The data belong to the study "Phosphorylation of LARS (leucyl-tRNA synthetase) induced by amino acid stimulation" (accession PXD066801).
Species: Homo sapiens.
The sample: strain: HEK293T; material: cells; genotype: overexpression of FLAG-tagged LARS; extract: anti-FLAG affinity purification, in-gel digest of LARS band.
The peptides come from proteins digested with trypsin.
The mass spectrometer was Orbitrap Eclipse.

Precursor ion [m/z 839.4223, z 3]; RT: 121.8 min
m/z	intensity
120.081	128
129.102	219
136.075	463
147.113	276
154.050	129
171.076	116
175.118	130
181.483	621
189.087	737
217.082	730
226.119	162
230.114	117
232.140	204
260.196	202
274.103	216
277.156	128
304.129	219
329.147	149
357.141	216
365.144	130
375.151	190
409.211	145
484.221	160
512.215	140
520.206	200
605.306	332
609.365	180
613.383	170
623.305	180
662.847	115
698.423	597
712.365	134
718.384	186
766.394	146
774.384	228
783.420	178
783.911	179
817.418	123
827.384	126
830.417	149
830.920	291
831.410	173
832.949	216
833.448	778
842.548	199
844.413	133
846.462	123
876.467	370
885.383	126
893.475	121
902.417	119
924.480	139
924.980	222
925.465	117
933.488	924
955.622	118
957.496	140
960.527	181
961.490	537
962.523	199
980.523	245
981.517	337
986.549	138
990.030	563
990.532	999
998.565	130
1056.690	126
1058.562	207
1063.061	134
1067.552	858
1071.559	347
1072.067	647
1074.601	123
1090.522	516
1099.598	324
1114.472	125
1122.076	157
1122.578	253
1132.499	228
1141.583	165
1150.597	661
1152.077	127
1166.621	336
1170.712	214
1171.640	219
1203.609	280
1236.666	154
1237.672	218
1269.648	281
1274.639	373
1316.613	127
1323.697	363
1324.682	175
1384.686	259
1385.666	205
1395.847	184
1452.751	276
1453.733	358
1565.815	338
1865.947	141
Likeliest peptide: SEGTYLNSVIESHTEFIFTTIK - near certain
Mods: none
Monoisotopic mass: 2515.2482 Da
Share of listed intensity explained: 46%
From protein: Isoleucine--tRNA ligase, cytoplasmic (IARS1, P41252)
Organism: Homo sapiens
Stretches of unproven order: S1-E2, E15-I17, F18-T20
What each peak is: {"immonium F": 120.081, "y1-H2O+": 129.102, "immonium Y": 136.075, "y1+": 147.113, "a2+": 189.087, "b2+": 217.082, "y2+": 260.196, "b3+": 274.103, "b4-H2O+": 357.141, "b4+": 375.151, "b5-H2O+": 520.206, "y5+": 609.365, "y13++": 783.420, "y14++": 832.949, "y15++": 876.467, "y16-H2O++": 924.480, "y16-NH3++": 924.980, "y16++": 933.488, "y8-NH3+": 981.517, "y17++": 990.030, "y17++ isotope": 990.532, "y8+": 998.565, "y18-NH3++": 1063.061, "y18++": 1071.559, "y18++ isotope": 1072.067, "y9+": 1099.598, "y19++": 1122.076, "y19++ isotope": 1122.578, "y20-H2O++": 1141.583, "y20++": 1150.597, "y10+": 1236.666, "y10+ isotope": 1237.672, "y11+": 1323.697, "y12+": 1452.751, "y13+": 1565.815, "y16+": 1865.947}
Looks chimeric with: WNTDNTLGTEIAIEDQIC[+57.0215]QGLK [z=3] - y5+ 605.306, y9+ 1090.522, y10+ 1203.609, y11+ 1274.639, b12+ 1316.613